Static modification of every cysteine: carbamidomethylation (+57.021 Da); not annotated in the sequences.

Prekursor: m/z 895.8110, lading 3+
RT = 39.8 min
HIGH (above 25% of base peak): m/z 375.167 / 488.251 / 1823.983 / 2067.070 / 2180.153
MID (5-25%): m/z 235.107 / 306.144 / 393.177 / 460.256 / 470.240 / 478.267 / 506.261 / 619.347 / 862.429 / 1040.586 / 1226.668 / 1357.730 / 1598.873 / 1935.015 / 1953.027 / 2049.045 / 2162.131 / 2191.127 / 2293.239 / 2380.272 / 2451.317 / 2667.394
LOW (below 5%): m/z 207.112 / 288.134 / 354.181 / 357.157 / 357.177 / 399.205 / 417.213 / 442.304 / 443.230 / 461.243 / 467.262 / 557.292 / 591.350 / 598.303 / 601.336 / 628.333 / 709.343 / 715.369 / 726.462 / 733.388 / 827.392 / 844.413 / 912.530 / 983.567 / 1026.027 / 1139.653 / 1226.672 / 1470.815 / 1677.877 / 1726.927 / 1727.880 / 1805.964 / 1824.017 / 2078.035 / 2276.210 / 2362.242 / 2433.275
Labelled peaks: y4 (442.30), y6 (726.46), y8 (912.53), y9 (983.57), y10 (1040.59), y11 (1139.65), y13 (1357.73), y14 (1470.82), y16 (1598.87), y17 (1726.93), y18 (1823.98), y19 (1953.03), y20 (2067.07), y21 (2180.15), y22 (2293.24), y23 (2380.27), y24 (2451.32), b2 (235.11), b3 (306.14), b4 (393.18), b5 (506.26), b6 (619.35), b7 (733.39), b8 (862.43), y18-H2O (1805.96), y19-H2O (1935.02), y20-H2O (2049.05), y21-H2O (2162.13), y22-NH3 (2276.21), y23-H2O (2362.24), y24-H2O (2433.28), b3-H2O (288.13), b4-H2O (375.17), b5-H2O (488.25), b6-H2O (601.34), b8-H2O (844.41), a2 (207.11), a5 (478.27), a6 (591.35), int(PQGA) (354.18), int(INE) (357.18), int(PQGAI) (467.26), int(PQGAIM) (598.30)
Matches:
#1 SFASIINEPQGAIMSVGAGEQRPVVK (0.99)
Modified residues: none; Calculated mass: 2684.3956 Da; Precursor mass error: +5.8 ppm; Explained intensity: 88%; Backbone bonds with an ion: 17 of 25; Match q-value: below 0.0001; Protein match: Acetyltransferase component of pyruvate dehydrogenase complex (CCNA_01803, A0A0H3C893); Position in protein: 358-383; Taxon: Caulobacter vibrioides; Measured neutral mass: 2684.411 Da; Residues whose order the peaks leave open: S1-F2, G11-A12, M14-S15, G19-E20, Q21-R22, P23-K26

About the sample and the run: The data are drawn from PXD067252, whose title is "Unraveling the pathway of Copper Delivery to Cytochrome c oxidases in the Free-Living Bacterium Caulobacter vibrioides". Sample species: Caulobacter vibrioides NA1000. Recorded for this sample: strain: NA1000; material: whole cells. Protein digestion was performed with trypsin. Acquired on timsTOF Pro.